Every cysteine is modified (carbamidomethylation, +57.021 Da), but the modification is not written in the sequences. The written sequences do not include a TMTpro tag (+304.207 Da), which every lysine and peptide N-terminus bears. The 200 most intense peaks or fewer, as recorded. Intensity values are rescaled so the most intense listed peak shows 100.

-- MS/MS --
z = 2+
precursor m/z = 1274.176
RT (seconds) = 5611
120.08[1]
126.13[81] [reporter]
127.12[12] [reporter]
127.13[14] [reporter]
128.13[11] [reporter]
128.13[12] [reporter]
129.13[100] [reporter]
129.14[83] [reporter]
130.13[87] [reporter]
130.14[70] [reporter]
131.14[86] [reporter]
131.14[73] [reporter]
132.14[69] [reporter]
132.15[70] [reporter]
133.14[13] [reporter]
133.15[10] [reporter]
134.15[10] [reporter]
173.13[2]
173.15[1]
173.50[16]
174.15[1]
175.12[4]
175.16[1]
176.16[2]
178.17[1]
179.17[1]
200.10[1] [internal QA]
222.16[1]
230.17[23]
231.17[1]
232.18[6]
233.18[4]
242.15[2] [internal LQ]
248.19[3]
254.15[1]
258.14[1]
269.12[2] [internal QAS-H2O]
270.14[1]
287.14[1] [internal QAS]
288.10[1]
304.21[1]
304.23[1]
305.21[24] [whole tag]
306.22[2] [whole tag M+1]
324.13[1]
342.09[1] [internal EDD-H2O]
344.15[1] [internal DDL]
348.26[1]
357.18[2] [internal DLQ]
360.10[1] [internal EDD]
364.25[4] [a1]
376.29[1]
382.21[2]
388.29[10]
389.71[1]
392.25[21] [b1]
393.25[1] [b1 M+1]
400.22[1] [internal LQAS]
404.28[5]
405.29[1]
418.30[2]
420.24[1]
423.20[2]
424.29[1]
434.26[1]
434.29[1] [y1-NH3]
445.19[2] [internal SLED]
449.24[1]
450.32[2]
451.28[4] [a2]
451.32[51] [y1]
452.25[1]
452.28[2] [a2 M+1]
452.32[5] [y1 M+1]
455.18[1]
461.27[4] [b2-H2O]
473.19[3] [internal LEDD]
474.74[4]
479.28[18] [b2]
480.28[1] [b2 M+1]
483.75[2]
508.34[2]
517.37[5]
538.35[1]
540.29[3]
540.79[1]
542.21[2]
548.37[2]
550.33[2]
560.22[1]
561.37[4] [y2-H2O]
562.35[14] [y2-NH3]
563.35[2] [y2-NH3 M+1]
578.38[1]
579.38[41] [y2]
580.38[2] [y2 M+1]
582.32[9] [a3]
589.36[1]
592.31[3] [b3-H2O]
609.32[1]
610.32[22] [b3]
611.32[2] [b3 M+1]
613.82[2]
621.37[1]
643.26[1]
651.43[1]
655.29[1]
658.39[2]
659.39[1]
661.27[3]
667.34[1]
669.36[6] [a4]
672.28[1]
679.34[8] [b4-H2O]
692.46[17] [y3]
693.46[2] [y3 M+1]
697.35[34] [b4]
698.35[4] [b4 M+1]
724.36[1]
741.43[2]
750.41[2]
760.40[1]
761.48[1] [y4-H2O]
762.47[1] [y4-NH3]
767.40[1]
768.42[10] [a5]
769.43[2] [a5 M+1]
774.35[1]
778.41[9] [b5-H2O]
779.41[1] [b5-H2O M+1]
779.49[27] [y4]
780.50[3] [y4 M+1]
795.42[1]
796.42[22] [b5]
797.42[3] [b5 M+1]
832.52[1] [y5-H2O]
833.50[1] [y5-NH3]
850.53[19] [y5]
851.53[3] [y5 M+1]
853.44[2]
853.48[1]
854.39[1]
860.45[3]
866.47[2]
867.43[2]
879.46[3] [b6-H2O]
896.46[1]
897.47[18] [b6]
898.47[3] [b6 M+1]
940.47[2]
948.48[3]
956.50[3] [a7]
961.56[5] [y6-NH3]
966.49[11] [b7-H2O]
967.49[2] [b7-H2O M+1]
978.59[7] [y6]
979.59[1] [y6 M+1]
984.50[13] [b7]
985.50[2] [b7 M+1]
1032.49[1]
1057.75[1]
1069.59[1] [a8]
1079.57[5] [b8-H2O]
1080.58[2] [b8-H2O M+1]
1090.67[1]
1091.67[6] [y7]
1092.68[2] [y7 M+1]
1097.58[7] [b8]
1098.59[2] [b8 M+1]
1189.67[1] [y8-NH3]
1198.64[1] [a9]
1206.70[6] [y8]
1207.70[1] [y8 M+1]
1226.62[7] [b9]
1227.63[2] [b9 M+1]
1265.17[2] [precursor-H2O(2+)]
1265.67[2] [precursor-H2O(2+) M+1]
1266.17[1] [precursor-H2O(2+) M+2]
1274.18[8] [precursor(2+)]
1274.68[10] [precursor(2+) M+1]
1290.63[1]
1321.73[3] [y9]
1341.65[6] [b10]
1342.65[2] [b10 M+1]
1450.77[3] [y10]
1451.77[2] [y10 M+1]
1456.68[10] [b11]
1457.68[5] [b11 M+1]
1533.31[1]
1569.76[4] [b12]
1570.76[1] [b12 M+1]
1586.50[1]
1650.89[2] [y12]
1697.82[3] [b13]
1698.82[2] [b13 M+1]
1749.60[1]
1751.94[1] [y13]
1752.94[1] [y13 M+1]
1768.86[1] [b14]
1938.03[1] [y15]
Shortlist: {"SSMSVTSLEDDLQASIQK": "99%"}
Formula: C95[13C]14H185N23[15N]4O39S
Matched intensity: 88%
Neutral mass: 2546.337 Da
Residues whose order the peaks leave open: none

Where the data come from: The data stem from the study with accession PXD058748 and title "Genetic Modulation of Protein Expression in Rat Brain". Sample species: Rattus norvegicus. Sample conditions: material: whole brain. Digestion enzyme: trypsin. Fragmentation: HCD; instrument: Orbitrap Fusion.